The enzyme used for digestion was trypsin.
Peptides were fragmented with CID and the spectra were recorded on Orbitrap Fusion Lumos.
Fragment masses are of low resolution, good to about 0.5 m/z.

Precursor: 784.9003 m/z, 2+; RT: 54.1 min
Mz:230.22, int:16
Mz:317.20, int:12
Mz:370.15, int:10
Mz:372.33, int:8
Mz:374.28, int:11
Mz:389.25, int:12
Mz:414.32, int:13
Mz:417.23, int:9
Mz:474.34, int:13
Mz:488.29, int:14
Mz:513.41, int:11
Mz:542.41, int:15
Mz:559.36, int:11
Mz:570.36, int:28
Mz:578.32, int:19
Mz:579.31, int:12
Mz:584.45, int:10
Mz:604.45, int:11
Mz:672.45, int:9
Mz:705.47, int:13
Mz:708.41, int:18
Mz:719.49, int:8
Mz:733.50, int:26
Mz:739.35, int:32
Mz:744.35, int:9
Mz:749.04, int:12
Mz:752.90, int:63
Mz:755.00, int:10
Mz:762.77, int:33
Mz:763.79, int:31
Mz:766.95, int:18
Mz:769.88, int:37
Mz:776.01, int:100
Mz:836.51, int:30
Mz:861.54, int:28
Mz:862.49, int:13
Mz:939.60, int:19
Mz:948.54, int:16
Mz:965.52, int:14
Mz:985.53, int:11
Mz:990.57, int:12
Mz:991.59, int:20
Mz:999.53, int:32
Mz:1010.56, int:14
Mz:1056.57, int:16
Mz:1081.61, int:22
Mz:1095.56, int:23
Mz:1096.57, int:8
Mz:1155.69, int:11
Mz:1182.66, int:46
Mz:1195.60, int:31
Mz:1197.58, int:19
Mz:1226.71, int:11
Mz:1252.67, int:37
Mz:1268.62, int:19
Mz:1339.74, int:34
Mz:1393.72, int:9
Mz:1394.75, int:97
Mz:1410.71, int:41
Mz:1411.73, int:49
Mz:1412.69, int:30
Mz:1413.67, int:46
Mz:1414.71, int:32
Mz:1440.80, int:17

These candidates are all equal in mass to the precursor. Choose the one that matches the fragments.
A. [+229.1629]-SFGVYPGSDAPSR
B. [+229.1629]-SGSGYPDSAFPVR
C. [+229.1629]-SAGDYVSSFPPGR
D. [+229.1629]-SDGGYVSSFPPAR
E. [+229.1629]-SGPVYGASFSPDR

Choose E, [+229.1629]-SGPVYGASFSPDR.

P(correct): 0.99
Assigned peaks: precursor-H2O²⁺ 776.01; b12 1394.75; b10 1182.66; y12 1252.67; y9 999.53; y11 1195.60; y8 836.51; b4 570.36; b7 861.54; b5 733.50; b9 1095.56; y6 708.41; b8 948.54; a4 542.41; a5 705.47; y4 474.34; b7 iso1 862.49; b1 317.20; b2 374.28; y3-NH3 370.15; b9 iso1 1096.57